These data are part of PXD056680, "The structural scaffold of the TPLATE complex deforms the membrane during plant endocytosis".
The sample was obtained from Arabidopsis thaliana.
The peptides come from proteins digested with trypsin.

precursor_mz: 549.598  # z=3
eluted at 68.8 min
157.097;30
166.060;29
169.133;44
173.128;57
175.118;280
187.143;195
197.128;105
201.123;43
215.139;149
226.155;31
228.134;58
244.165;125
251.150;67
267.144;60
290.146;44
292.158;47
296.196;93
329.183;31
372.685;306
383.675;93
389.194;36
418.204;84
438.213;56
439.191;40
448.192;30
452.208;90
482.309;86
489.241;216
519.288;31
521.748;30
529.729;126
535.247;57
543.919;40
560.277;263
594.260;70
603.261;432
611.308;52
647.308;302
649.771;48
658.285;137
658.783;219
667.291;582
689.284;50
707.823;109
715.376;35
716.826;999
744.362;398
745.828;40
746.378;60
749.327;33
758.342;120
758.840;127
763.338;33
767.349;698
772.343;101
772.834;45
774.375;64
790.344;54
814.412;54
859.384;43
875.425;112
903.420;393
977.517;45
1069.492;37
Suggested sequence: LTVQFYEPSAAQDR plus a sodium ion in place of a proton (+21.982 Da), site not determined
Certainty: good
Ions assigned: 173.128: internal TV-CO | 175.118: y1 | 187.143: a2 | 197.128: b2-H2O | 201.123: internal TV | 215.139: b2 | 228.134: internal VQ | 290.146: y2 | 296.196: b3-H2O | 329.183: internal TVQ | 372.685: y7²⁺ | 418.204: y3 | 439.191: y8-H2O²⁺ | 448.192: y8²⁺ | 489.241: y4 | 529.729: y9²⁺ | 543.919: precursor-NH3³⁺ | 560.277: y5 | 594.260: y10-H2O²⁺ | 603.261: y10²⁺ | 647.308: y6 | 658.285: y11-H2O²⁺ | 658.783: y11-NH3²⁺ | 667.291: y11²⁺ | 707.823: y12-H2O²⁺ | 716.826: y12²⁺ | 744.362: y7 | 758.342: y13-H2O²⁺ | 758.840: y13-NH3²⁺ | 767.349: y13²⁺ | 875.425: a7 | 903.420: b7 | 1069.492: b9-H2O